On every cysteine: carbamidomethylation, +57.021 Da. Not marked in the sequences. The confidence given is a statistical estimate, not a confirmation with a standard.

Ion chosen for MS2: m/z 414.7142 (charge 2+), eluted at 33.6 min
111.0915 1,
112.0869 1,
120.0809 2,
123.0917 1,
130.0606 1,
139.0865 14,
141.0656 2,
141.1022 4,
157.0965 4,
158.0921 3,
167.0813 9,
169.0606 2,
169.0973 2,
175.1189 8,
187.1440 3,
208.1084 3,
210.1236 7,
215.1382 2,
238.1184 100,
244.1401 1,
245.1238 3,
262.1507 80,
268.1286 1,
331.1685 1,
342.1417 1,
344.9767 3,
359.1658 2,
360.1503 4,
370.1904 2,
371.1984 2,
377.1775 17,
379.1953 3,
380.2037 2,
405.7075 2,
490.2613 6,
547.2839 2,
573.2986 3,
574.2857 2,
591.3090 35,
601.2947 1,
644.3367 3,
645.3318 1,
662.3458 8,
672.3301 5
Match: S(-18.01)PAIDSTR
ID confidence: highly likely, 85%
Modifications: dehydration on S1 | Chemical formula: C34H57N11O13 | Calculated monoisotopic mass: 827.4137 Da | Mass error: +0.1 ppm | Share of listed intensity explained: 57% | Backbone bonds with an ion: 4 of 7 | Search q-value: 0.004 | Source protein: RB1-inducible coiled-coil protein 1 (RB1CC1, Q8TDY2) | Measured neutral mass: 827.414 Da
Fragment assignments: 112.0869: imm(R-NH3), 139.0865: a2, 141.1022: internal-PA-CO, 158.0921: y1-NH3, 167.0813: b2, 169.0973: internal-PA, 175.1189: y1, 210.1236: a3, 238.1184: b3, 371.1984: y7-H2O++, 380.2037: y7++, 405.7075: precursor-H2O++, 573.2986: y5-H2O, 574.2857: y5-NH3, 591.3090: y5, 644.3367: y6-H2O, 662.3458: y6

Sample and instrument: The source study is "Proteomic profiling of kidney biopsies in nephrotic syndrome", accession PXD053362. The analysed material came from Homo sapiens. Sample details: material: laser-microdissected kidney biopsy tissue (FFPE); clinical group: idiopathic nephrotic syndrome. Peptides were produced with trypsin as the protease. Peptides were fragmented with HCD and the spectra were recorded on Orbitrap Exploris 480.